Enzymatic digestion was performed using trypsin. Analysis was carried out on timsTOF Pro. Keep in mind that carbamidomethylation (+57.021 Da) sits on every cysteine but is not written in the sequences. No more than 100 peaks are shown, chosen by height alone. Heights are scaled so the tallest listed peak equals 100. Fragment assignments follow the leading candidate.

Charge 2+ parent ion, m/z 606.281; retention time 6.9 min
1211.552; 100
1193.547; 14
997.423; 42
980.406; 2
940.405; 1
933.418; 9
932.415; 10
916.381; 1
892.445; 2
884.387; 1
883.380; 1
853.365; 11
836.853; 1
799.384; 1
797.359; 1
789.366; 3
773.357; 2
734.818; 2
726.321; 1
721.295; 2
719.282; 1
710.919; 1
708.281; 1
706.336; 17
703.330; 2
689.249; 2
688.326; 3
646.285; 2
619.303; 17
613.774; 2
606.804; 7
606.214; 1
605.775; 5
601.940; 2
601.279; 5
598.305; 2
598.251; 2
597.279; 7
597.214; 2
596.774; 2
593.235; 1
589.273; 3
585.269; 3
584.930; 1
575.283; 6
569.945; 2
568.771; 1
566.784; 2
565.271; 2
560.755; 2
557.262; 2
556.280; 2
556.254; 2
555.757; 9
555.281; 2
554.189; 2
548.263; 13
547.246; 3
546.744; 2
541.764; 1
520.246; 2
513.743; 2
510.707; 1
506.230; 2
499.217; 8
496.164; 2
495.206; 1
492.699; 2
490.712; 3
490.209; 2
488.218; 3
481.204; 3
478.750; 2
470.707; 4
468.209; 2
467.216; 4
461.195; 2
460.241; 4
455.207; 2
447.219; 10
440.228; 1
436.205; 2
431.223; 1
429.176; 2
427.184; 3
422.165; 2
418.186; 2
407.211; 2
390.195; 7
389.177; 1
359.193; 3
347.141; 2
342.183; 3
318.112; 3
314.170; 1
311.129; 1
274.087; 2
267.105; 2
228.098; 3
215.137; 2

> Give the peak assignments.
1211.552 precursor
997.423 y10
706.336 y7
619.303 y6
548.263 y5
853.365 y8
447.219 y4
932.415 b10-H2O
555.757 y11 2+
933.418 b10-H2O M+1
499.217 y10 2+
597.279 precursor-H2O 2+
390.195 y3
467.216 y10-CH4SO 2+
470.707 y9 2+
488.218 b5-H2O
427.184 y8 2+
547.246 y11-NH3 2+
359.193 b4
490.712 y10-NH3 2+
688.326 y7-H2O
980.406 y10-NH3
418.186 y8-H2O 2+
646.285 b7-H2O
546.744 y11-H2O 2+
215.137 b2
490.209 y10-H2O 2+
506.230 b5
556.254 y11 2+ M+1
940.405 y9

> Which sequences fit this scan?
TLGSM(ox)SATGQDK
Probability correct: 0.99

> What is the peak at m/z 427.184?
The annotation at m/z 427.184 is y8 2+, which stands for the last 8 residues (MSATGQDK), charge 2+.

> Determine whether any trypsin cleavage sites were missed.
No site was missed.